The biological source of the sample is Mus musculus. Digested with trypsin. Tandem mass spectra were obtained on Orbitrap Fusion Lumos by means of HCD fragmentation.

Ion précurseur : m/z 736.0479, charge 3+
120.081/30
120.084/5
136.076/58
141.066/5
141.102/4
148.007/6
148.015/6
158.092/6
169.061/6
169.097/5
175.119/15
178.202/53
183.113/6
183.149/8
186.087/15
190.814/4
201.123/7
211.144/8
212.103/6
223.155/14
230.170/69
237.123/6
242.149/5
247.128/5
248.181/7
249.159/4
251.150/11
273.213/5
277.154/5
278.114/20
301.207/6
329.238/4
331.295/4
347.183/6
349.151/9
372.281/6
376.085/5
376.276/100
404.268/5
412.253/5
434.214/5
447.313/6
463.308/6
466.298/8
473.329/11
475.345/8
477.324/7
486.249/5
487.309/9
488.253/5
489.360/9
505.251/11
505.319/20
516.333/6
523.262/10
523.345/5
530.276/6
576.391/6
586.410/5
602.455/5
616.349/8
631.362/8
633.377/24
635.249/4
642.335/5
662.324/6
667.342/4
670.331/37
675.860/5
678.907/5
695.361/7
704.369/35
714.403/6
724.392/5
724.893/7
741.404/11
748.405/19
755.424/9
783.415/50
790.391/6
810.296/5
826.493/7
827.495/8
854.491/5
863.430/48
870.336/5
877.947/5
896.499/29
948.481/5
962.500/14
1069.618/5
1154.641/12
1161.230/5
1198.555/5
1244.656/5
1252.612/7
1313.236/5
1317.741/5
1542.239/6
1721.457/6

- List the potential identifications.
  HINSAFLIYNAVDDQEK(tmt) (prob. 0.99)

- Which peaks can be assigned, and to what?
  {"y1": 376.276, "y2": 505.319, "y3": 633.377, "y4": 748.405, "y5": 863.430, "y6": 962.500, "b2": 251.150, "b5": 523.262, "b6": 670.331, "b7": 783.415, "b8": 896.499, "y2-H2O": 487.309, "y3-NH3": 616.349, "b3-H2O": 347.183, "b4-H2O": 434.214, "b5-H2O": 505.251, "a2": 223.155, "a6": 642.335, "a7": 755.424, "NA-CO internal": 158.092, "NA internal": 186.087, "IY-CO internal": 249.159, "IY internal": 277.154, "YN internal": 278.114, "YNA internal": 349.151, "Imm-F": 120.081, "Imm-Y": 136.076, "tag ion": 230.170}

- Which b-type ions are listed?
  b2, b5, b6, b7 and b8.

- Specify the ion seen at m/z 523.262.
  The ion at m/z 523.262 is b5, corresponding to the first 5 residues (HINSA), charge 1+.

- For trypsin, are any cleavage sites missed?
  Count: 0.

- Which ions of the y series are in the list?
  y1, y2, y3, y4, y5 and y6.